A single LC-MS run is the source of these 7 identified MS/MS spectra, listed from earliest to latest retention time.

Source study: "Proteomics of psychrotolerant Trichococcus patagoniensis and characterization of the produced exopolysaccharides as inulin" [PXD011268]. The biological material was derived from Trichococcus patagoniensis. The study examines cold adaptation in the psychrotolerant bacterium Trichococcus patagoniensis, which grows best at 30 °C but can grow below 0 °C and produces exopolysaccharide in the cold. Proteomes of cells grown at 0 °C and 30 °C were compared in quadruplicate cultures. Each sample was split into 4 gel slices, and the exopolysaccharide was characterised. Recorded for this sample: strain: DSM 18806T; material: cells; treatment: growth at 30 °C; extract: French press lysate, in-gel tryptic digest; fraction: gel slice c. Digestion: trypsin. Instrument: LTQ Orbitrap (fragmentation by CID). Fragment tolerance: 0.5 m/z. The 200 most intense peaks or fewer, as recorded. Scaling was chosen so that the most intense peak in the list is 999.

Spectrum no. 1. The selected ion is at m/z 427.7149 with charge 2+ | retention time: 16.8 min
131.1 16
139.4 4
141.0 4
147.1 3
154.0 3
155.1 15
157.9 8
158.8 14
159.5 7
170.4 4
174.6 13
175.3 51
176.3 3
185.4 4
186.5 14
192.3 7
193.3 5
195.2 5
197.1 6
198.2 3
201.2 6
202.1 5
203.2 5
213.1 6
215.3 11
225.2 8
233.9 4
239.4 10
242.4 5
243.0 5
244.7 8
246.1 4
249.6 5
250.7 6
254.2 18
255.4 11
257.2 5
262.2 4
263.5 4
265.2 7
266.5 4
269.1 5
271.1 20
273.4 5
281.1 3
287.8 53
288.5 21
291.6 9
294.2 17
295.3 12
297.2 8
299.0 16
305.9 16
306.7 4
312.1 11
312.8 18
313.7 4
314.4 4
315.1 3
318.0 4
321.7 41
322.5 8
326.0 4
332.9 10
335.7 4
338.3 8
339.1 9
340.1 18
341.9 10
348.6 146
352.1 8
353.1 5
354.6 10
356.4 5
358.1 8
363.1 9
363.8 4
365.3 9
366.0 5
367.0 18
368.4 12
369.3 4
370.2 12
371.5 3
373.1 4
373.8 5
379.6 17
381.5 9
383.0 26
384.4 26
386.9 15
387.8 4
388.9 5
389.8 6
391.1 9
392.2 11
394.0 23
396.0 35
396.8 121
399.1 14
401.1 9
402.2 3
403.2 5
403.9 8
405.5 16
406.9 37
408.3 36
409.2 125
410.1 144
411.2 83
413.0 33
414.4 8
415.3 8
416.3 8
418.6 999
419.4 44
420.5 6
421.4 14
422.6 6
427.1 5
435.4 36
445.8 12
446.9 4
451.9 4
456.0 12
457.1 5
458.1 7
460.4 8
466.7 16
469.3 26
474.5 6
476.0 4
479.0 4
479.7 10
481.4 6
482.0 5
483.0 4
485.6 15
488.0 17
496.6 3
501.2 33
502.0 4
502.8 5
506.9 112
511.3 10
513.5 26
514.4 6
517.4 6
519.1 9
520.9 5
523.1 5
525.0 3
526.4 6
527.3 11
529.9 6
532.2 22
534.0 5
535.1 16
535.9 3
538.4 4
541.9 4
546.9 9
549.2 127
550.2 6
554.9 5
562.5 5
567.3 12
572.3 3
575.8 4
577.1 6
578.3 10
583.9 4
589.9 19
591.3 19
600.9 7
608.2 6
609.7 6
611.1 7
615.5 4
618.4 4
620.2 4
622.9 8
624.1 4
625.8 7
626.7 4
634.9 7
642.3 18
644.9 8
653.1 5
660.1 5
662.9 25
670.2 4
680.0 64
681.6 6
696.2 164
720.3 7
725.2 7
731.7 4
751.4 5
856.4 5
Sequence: GTFNM[Oxidation]IR (prob. 0.99)
Peak annotations:
271.1  y2-NH3
348.6  y5^2+
418.6  parent-H2O^2+
532.2  y4-NH3
549.2  y4
550.2  y4 isotope
696.2  y5

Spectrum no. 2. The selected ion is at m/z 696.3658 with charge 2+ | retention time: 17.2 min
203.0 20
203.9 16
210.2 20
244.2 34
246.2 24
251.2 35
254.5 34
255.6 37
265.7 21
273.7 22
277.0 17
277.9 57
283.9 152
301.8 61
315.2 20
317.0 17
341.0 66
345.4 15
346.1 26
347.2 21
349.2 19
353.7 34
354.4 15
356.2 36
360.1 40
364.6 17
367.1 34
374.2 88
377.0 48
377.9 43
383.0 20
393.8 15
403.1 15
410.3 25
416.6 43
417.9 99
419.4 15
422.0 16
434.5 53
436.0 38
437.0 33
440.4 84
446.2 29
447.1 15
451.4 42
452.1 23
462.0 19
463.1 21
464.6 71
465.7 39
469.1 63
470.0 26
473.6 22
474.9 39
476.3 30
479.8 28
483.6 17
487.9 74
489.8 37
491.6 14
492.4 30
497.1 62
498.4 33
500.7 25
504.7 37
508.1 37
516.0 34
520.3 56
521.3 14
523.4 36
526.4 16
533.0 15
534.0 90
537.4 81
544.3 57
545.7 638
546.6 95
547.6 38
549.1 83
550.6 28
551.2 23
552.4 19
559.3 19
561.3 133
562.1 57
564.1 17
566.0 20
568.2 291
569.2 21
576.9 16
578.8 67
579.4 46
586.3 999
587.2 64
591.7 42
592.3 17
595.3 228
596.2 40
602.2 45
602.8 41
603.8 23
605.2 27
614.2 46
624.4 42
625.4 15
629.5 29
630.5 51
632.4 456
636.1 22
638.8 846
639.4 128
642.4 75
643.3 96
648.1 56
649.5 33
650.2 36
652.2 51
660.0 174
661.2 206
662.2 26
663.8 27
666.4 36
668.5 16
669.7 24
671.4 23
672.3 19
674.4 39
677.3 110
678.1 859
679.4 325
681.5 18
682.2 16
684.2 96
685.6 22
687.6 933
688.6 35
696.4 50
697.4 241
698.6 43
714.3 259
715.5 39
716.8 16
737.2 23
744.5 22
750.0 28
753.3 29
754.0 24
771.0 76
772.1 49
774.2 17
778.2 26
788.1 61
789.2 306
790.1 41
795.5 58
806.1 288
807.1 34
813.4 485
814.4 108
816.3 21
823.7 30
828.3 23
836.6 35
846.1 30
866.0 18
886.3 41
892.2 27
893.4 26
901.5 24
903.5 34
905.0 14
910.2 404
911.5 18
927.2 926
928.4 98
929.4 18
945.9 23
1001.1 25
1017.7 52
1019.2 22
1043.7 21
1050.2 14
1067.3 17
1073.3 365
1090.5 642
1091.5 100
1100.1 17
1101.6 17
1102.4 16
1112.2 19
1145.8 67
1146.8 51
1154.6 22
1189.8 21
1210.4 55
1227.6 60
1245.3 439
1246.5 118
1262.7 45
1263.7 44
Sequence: DSVYNVQPDKVK (prob. 0.99)
Peak annotations:
246.2  y2
283.9  b3-H2O
374.2  y3
545.7  y9^2+
568.2  y5-H2O
586.3  y5
587.2  y5 isotope
595.3  y10^2+
638.8  y11^2+
660.0  b6-H2O
661.2  b6-NH3
662.2  b6-NH3 isotope
678.1  b6
687.6  parent-H2O^2+
714.3  y6
715.5  y6 isotope
789.2  b7-NH3
790.1  b7-NH3 isotope
806.1  b7
807.1  b7 isotope
813.4  y7
814.4  y7 isotope
927.2  y8
1090.5  y9
1091.5  y9 isotope
1245.3  b11

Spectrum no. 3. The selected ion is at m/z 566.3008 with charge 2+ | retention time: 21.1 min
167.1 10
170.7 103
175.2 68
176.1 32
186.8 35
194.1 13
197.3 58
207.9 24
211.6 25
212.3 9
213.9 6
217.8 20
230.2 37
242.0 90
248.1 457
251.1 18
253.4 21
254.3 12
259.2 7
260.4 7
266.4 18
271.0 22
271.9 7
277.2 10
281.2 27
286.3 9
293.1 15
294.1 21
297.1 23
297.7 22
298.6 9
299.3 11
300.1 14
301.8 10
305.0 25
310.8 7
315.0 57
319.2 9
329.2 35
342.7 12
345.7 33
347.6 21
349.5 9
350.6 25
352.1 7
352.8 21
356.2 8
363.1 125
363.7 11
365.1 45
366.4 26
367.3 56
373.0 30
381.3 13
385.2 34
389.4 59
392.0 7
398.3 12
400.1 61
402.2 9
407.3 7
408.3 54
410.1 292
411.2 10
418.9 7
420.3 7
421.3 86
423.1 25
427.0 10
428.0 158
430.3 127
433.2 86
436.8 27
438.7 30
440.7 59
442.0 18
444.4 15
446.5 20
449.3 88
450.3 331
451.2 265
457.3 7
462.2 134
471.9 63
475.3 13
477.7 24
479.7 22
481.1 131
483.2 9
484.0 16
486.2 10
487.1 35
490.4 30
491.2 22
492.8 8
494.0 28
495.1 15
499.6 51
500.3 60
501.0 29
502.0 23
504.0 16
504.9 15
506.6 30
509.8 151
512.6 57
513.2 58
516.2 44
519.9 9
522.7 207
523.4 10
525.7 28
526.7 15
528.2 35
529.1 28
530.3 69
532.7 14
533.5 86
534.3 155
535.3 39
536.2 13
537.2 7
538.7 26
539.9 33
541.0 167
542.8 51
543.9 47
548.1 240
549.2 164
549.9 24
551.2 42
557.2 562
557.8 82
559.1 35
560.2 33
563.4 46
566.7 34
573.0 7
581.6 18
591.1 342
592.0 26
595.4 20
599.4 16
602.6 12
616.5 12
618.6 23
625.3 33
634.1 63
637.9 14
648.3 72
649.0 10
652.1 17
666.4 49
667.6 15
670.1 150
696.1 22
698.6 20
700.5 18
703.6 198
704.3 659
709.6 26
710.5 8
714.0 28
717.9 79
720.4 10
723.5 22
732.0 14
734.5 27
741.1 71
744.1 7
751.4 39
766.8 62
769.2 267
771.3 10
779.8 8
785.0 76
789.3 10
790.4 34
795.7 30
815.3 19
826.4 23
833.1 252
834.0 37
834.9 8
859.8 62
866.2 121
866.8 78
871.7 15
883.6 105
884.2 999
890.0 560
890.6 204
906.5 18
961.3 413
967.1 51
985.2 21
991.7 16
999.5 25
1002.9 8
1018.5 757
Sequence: IGAGEIEVDTK (prob. 0.99)
Peak annotations:
170.7  b2
242.0  b3
248.1  y2
271.0  a4
363.1  y3
410.1  b5-H2O
411.2  b5-H2O isotope
428.0  b5
462.2  y4
481.1  y9^2+
509.8  y10^2+
541.0  b6
557.2  parent-H2O^2+
591.1  y5
592.0  y5 isotope
670.1  b7
704.3  y6
769.2  b8
833.1  y7
834.0  y7 isotope
866.2  b9-H2O
884.2  b9
890.0  y8
961.3  y9
985.2  b10
1018.5  y10

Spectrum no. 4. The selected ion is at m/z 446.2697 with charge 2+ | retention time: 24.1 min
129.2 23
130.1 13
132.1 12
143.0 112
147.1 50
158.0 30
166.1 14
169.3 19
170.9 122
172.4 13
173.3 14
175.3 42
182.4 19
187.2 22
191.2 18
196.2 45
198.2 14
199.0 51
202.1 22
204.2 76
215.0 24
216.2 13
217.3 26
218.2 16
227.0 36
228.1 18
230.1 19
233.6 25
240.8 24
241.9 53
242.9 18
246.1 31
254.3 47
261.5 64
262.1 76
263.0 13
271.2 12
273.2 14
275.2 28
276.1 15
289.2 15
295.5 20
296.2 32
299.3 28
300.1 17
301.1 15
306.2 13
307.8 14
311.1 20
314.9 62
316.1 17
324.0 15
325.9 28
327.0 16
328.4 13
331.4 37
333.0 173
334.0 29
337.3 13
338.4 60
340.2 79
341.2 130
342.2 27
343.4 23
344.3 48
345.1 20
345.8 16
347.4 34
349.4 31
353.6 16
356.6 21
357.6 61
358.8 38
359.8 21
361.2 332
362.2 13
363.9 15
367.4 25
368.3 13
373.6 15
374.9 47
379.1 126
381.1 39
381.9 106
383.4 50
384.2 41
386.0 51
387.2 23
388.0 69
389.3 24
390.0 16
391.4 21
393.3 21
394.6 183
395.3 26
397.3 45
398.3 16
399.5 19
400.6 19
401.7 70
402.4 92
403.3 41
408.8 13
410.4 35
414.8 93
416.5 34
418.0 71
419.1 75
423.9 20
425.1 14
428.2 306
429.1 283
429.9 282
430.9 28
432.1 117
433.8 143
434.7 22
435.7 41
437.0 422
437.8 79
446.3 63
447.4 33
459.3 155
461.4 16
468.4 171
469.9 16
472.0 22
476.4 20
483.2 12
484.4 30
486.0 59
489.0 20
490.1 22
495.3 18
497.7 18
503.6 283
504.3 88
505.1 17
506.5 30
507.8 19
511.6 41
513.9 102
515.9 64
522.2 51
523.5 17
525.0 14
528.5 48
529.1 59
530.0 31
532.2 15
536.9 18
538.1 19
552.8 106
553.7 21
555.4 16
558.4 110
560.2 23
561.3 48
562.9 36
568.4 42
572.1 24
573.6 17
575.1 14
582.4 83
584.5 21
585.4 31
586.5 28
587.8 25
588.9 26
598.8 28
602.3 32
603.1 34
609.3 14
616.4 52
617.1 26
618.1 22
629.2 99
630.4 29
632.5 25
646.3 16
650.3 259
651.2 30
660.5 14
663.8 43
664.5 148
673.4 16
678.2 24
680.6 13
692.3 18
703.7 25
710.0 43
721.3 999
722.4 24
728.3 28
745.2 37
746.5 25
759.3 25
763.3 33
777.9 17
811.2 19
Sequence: GIAFDLKK (prob. 0.99)
Peak annotations:
143.0  a2
147.1  y1
170.9  b2
275.2  y2
361.2  y6^2+
437.0  parent-H2O^2+
504.3  b5
505.1  b5 isotope
650.3  y5
651.2  y5 isotope
721.3  y6
722.4  y6 isotope

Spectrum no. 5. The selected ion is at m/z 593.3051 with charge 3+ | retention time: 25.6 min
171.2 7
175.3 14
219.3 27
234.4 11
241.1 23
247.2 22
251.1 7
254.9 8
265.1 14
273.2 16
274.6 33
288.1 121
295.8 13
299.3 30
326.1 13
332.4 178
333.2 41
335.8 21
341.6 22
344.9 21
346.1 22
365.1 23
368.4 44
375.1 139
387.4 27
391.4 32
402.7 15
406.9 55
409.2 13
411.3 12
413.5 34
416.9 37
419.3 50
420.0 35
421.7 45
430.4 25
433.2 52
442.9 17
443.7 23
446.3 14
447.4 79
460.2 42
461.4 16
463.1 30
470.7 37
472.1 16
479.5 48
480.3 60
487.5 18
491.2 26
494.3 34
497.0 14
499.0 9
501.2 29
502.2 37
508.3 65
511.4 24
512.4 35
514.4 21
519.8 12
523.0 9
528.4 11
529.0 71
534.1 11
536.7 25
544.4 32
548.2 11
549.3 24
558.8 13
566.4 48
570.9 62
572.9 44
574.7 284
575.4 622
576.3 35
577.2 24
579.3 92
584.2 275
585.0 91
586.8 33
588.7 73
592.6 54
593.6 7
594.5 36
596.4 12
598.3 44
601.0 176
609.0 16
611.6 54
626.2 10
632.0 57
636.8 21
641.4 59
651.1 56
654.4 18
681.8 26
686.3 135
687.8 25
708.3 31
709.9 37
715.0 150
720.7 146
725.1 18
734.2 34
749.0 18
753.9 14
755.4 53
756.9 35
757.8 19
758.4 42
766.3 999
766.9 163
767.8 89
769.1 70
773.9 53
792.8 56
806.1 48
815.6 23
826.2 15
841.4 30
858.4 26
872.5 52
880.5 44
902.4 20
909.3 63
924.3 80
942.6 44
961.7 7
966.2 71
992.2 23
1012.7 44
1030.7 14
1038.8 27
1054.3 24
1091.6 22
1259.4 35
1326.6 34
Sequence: FVC[Carbamidomethyl]AVGNEKNELLER (prob. 0.98)
Peak annotations:
247.2  b2
375.1  b7^2+
512.4  y4-H2O
572.9  y9^2+
601.0  y10^2+
686.3  y12^2+
755.4  y6-H2O
766.3  y13^2+

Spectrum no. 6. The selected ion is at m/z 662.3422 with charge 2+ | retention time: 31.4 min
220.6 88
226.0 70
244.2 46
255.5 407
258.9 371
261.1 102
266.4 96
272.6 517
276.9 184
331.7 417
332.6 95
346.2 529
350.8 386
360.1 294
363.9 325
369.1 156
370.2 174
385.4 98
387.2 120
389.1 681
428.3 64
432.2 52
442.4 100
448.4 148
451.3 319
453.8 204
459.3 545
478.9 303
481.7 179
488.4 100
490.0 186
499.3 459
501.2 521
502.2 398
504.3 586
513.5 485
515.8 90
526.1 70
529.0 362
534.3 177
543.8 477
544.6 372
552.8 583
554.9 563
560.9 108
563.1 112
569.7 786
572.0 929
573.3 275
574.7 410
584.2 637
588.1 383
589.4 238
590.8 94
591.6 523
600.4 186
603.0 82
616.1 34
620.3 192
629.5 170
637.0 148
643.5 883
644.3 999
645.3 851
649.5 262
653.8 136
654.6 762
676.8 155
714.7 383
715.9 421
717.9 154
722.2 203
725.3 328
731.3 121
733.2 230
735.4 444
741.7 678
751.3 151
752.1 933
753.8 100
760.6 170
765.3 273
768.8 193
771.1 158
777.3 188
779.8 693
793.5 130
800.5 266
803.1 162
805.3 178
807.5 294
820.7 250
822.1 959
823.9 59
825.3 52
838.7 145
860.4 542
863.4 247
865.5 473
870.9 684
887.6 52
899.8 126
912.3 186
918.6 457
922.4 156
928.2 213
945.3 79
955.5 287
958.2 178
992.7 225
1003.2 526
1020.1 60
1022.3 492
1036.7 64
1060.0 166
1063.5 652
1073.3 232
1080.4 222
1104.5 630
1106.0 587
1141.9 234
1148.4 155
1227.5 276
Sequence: ANC[Carbamidomethyl]LLYSIGNAK (prob. 0.99)
Peak annotations:
389.1  y4
569.7  y10^2+
572.0  b5
752.1  y7
822.1  b7
865.5  y8

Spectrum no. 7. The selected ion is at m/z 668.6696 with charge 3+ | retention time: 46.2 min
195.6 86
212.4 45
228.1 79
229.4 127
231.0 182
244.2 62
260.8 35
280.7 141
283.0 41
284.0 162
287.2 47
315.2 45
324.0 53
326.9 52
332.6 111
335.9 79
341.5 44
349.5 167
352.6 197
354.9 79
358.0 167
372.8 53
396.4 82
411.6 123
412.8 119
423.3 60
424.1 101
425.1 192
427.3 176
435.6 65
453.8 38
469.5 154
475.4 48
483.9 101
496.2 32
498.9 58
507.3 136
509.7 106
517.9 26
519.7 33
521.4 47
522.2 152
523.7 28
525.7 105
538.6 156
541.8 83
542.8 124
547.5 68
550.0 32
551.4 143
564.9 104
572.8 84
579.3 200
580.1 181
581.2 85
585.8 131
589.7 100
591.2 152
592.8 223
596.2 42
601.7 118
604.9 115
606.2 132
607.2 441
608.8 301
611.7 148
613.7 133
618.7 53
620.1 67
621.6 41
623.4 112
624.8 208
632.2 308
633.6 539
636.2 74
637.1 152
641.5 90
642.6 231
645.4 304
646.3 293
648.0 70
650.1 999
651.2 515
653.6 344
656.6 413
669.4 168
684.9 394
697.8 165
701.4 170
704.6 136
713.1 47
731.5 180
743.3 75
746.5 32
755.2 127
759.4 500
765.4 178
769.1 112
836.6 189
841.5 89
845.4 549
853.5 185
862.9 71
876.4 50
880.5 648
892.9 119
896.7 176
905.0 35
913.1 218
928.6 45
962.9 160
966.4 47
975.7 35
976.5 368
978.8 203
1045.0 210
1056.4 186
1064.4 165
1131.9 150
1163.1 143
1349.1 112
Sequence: M[Oxidation]INDTNPDFVWIGLGAPK (prob. 0.85)
Peak annotations:
244.2  y2
315.2  y3
523.7  b9-H2O^2+
591.2  b5
601.7  y11^2+
650.1  y12^2+
836.6  b15-H2O^2+
841.5  y8
845.4  b15^2+
1064.4  b9